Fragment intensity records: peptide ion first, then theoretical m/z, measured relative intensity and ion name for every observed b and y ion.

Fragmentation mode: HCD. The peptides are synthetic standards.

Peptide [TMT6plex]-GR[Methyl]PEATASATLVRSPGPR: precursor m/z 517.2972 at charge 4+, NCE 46
```text
175.119 / 749 y1
229.158 / 130 b2 2+
272.172 / 280 y2
287.192 / 240 b1
329.193 / 150 y3
342.206 / 270 b4 2+
426.246 / 949 y4
428.248 / 170 b6 2+
463.766 / 400 b7 2+
507.283 / 999 b8 2+
513.278 / 719 y5
527.312 / 170 y10 2+
542.801 / 839 b9 2+
570.828 / 380 y11 2+
593.325 / 759 b10 2+
599.006 / 120 b16 3+
606.346 / 260 y12 2+
649.867 / 150 b11 2+
656.870 / 140 y13 2+
692.389 / 190 y14 2+
805.436 / 170 y16 2+
```

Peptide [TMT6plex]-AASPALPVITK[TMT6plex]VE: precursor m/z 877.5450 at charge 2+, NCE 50
```text
301.207 / 999 b1
372.244 / 729 b2
459.276 / 689 b3
556.329 / 60 b4
604.387 / 50 y3
627.366 / 430 b5
705.434 / 50 y4
740.450 / 130 b6
818.518 / 20 y5
```

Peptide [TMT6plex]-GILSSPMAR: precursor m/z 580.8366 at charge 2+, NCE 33
```text
175.119 / 999 y1
246.156 / 50 y2
287.192 / 180 b1
400.276 / 310 b2
474.249 / 160 y4
513.360 / 200 b3
561.281 / 70 y5
600.392 / 230 b4
648.313 / 190 y6
687.424 / 549 b5
761.397 / 350 y7
874.482 / 100 y8
915.517 / 270 b7
986.554 / 230 b8
```

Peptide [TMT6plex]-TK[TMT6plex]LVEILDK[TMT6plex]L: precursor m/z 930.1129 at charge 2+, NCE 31
```text
331.218 / 60 b1
489.360 / 999 y2
604.387 / 90 y3
685.937 / 90 b8 2+
688.476 / 120 b2
717.471 / 90 y4
765.008 / 110 y9 2+
801.560 / 100 b3
830.555 / 70 y5
864.566 / 320 b9 2+
900.628 / 140 b4
959.597 / 130 y6
1029.671 / 160 b5
1058.666 / 60 y7
1142.755 / 70 b6
1255.839 / 50 b7
1370.866 / 559 b8
```

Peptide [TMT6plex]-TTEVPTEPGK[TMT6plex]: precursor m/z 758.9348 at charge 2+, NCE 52
```text
331.218 / 739 b1
376.276 / 310 y1
432.266 / 699 b2
433.297 / 180 y2
530.350 / 589 y3
543.306 / 150 y8 2+
561.308 / 999 b3
659.393 / 30 y4
660.377 / 80 b4
857.493 / 30 y6
```

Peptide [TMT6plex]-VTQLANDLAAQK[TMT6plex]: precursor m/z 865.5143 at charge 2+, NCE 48
```text
329.239 / 999 b1
376.276 / 480 y1
430.286 / 719 b2
504.334 / 200 y2
558.345 / 979 b3
575.371 / 270 y3
646.409 / 130 y4
671.429 / 320 b4
742.466 / 150 b5
759.493 / 110 y5
971.536 / 360 b7
```

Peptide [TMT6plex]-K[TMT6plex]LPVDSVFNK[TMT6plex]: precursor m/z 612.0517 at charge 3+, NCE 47
```text
294.218 / 699 b1 2+
350.760 / 519 b2 2+
376.276 / 420 y1
399.286 / 110 b3 2+
448.820 / 130 b4 2+
490.319 / 390 y2
506.334 / 999 b5 2+
549.850 / 220 b6 2+
587.428 / 410 b1
599.384 / 40 b7 2+
637.387 / 330 y3
700.512 / 130 b2
736.456 / 50 y4
823.488 / 100 y5
938.514 / 60 y6
1011.660 / 90 b5
1098.692 / 30 b6
1134.636 / 40 y8
```

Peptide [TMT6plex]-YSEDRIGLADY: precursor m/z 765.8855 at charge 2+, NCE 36
```text
182.081 / 230 y1
297.108 / 180 y2
393.234 / 310 b1
440.722 / 320 b5 2+
480.266 / 180 b2
525.775 / 70 b7 2+
582.317 / 180 b8 2+
609.308 / 420 b3
617.835 / 210 b9 2+
675.349 / 999 b10 2+
724.335 / 739 b4
807.436 / 639 y7
922.463 / 310 y8
1050.542 / 50 b7
1051.505 / 80 y9
1138.537 / 380 y10
```

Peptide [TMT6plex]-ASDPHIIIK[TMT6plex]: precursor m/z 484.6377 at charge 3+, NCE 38
```text
301.207 / 50 b1
369.193 / 130 b5 2+
376.276 / 280 y1
388.239 / 70 b2
425.735 / 20 b6 2+
426.797 / 70 y5 2+
475.323 / 40 y6 2+
489.360 / 330 y2
503.266 / 999 b3
600.319 / 210 b4
602.444 / 490 y3
715.528 / 260 y4
737.378 / 30 b5
```

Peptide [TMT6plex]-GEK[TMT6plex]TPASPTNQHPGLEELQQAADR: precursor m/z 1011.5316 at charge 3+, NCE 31
```text
175.119 / 180 y1
361.183 / 40 y3
432.220 / 50 y4
521.818 / 30 b6 2+
565.335 / 90 b7 2+
663.836 / 160 y12 2+
688.337 / 40 y6
721.406 / 110 b10 2+
732.365 / 140 y13 2+
773.492 / 40 b3
785.435 / 589 b11 2+
801.421 / 40 y7
853.965 / 889 b12 2+
874.540 / 40 b4
902.491 / 30 b13 2+
931.002 / 40 b14 2+
952.466 / 80 y17 2+
987.544 / 70 b15 2+
995.982 / 40 y18 2+
1042.630 / 50 b6
1059.506 / 70 y9
1129.662 / 130 b7
1172.591 / 40 y10
1173.129 / 50 b18 2+
1229.612 / 100 y11
1237.158 / 60 b19 2+
1326.665 / 999 y12
1429.738 / 100 b23 2+
1441.805 / 40 b10
1463.724 / 70 y13
1569.864 / 90 b11
```

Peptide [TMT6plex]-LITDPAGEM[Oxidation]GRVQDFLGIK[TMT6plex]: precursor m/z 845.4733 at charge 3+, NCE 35
```text
343.254 / 330 b1
376.276 / 220 y1
456.338 / 200 b2
489.360 / 40 y2
546.381 / 160 y3
557.386 / 70 b3
652.898 / 10 y9 2+
659.465 / 70 y4
672.413 / 999 b4
681.409 / 60 y10 2+
693.866 / 10 b11 2+
754.926 / 20 y11 2+
806.534 / 300 y5
840.503 / 80 b6
864.943 / 60 b14 2+
897.524 / 30 b7
921.561 / 50 y6
932.003 / 270 y15 2+
1023.530 / 10 b17 2+
1026.567 / 70 b8
1040.041 / 30 y17 2+
1049.619 / 50 y7
1080.072 / 10 b18 2+
1096.583 / 30 y18 2+
1148.688 / 60 y8
```